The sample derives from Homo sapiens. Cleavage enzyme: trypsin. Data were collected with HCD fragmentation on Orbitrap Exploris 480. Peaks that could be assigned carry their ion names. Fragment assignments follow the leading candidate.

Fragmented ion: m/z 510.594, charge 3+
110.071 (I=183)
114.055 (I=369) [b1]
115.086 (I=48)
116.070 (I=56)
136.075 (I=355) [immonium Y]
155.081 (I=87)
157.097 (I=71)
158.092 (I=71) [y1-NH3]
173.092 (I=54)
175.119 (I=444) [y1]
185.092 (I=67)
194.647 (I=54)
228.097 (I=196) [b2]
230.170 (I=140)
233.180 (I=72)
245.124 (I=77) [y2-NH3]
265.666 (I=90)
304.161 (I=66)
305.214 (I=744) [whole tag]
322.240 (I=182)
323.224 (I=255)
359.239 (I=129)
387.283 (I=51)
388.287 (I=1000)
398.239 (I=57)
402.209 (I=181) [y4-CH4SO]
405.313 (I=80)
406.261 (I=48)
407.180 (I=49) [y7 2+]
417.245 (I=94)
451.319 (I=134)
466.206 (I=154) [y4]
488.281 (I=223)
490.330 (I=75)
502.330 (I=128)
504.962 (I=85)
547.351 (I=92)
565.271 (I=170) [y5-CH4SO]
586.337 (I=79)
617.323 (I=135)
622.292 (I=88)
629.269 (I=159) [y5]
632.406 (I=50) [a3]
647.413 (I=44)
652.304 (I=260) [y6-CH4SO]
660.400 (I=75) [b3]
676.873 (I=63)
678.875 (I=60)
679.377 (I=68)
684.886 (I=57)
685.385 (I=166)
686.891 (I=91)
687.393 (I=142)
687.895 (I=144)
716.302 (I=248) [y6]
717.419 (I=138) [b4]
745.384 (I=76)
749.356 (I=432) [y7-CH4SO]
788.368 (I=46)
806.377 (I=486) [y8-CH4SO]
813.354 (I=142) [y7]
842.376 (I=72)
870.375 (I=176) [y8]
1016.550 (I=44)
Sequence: [Acetyl]-ANK[TMTpro]GPSYGM[Oxidation]SR
Conf.: 99%
PTMs: acetylation on the N-terminus, a TMTpro tag on K3 and oxidation on M9; Elemental formula: C58[13C]7H105N17[15N]2O21S; Calculated mass: 1528.7629 Da; Explained intensity: 50%; Backbone bonds with an ion: 8 of 10; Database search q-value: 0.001; From protein: Transgelin (TAGLN, Q01995); Residues: 2-12; Protein's organism: Homo sapiens; Observed mass: 1528.760 Da